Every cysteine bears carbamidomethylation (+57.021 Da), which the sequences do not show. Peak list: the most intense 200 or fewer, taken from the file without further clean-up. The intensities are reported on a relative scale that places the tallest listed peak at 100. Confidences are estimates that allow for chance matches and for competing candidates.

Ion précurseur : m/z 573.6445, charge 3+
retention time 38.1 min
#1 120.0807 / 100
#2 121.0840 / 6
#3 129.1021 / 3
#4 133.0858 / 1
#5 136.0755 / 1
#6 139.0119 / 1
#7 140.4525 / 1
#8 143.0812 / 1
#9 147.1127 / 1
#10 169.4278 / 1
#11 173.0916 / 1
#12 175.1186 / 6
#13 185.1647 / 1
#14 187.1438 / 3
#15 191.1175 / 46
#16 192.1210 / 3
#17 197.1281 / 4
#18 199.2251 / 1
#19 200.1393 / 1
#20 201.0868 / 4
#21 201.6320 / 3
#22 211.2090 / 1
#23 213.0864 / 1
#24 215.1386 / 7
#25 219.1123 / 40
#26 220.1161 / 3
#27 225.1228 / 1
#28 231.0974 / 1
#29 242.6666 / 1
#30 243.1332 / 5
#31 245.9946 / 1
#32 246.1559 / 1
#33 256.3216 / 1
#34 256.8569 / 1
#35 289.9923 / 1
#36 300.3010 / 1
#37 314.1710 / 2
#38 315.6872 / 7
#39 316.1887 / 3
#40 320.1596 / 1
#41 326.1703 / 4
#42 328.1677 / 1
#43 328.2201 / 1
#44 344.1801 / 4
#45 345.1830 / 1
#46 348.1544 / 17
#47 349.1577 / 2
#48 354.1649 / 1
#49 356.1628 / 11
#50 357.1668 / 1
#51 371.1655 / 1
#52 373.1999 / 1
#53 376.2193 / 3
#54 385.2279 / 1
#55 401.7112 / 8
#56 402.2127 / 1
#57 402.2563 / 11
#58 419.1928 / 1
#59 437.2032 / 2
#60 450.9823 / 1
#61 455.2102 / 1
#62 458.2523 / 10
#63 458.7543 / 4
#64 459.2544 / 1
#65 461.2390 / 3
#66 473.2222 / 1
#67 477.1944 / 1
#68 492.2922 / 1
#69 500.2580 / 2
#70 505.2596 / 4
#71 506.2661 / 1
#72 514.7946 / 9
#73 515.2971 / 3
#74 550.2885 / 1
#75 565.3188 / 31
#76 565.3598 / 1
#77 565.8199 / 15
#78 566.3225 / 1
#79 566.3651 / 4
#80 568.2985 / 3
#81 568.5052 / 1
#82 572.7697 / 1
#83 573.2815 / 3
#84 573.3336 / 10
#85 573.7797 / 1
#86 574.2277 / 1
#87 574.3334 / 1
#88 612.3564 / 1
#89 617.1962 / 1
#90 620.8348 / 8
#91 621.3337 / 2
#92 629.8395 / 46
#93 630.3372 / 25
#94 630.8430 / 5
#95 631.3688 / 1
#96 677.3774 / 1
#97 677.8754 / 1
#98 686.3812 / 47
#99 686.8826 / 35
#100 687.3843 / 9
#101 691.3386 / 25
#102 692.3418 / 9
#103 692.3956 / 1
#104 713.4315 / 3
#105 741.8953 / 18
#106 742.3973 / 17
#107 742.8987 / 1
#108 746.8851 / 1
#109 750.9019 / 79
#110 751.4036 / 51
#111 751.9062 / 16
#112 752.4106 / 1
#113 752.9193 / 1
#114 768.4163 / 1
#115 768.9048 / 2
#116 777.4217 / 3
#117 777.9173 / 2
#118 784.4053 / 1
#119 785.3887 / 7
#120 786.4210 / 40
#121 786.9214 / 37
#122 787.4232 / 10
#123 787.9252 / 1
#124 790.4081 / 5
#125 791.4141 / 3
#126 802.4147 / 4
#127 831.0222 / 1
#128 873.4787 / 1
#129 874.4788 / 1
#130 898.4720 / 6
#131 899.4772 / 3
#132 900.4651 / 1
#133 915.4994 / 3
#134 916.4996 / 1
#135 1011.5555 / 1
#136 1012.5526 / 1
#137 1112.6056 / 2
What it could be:
1. FAELETILGDIDRAR | 99%
Modified residues: none; Formula: C75H123N21O25; Calculated mass: 1717.8999 Da; Error: +6.8 ppm; Backbone bonds with an ion: 13 of 14; Source protein: Crooked neck-like protein 1 (CRNKL1, Q9BZJ0); Residues: 646-660; Taxon: Homo sapiens; Neutral mass: 1717.912 Da; Order not shown by the fragments: I11-D12
Marked peaks:
120.0807	imm F
750.9019	y13++
751.4036	y13++ 13C
686.3812	y12++
191.1175	a2+
629.8395	y11++
786.4210	y14++
219.1123	b2+
786.9214	y14++ 13C
686.8826	y12++ 13C
565.3188	y10++
630.3372	y11++ 13C
741.8953	y13-H2O++
742.3973	y13-H2O++ 13C
348.1544	b3+
751.9062	y13++ 13C2
565.8199	y10++ 13C
402.2563	y3+
458.2523	y8++
787.4232	y14++ 13C2
514.7946	y9++
687.3843	y12++ 13C2
620.8348	y11-H2O++
401.7112	y7++
215.1386	int(TI)
315.6872	y5++
785.3887	y7-NH3+
898.4720	y8-NH3+
121.0840	imm F 13C
175.1186	y1+
630.8430	y11++ 13C2
243.1332	int(EL)
201.0868	int(AE)
802.4147	y7+
197.1281	int(TI-H2O)
458.7543	y8++ 13C
344.1801	int(LET)
326.1703	int(LET-H2O)
515.2971	y9++ 13C
915.4994	y8+
899.4772	y8-NH3+ 13C
192.1210	a2+ 13C
220.1161	b2+ 13C
316.1887	y5++ 13C
461.2390	b4+
201.6320	y3++
187.1438	int(TI-CO)
777.4217	y14-H2O++
777.9173	y14-H2O++ 13C
1112.6056	y10-NH3+
621.3337	y11-H2O++ 13C
349.1577	b3+ 13C
314.1710	int(AEL)
500.2580	y4-NH3+
566.3225	y10++ 13C2
246.1559	y2+
385.2279	y3-NH3+
612.3564	y5-H2O+
677.8754	y12-H2O++ 13C
787.9252	y14++ 13C3
459.2544	y8++ 13C2
402.2127	y7++ 13C
320.1596	a3+
784.4053	y7-H2O+
473.2222	int(ELET)
677.3774	y12-H2O++
742.8987	y13-H2O++ 13C2
213.0864	int(ET-H2O)
916.4996	y8+ 13C
752.4106	y13++ 13C3
225.1228	int(EL-H2O)
1011.5555	y9-NH3+
1012.5526	y9-NH3+ 13C
345.1830	int(LET) 13C
231.0974	int(ET)
373.1999	y6++
328.2201	int(TIL)
173.0916	int(AE-CO)

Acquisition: Taxonomy: Homo sapiens. Conditions of this sample: strain: HEK293T; material: cells. The digest was prepared with trypsin. Fragmentation mode: HCD.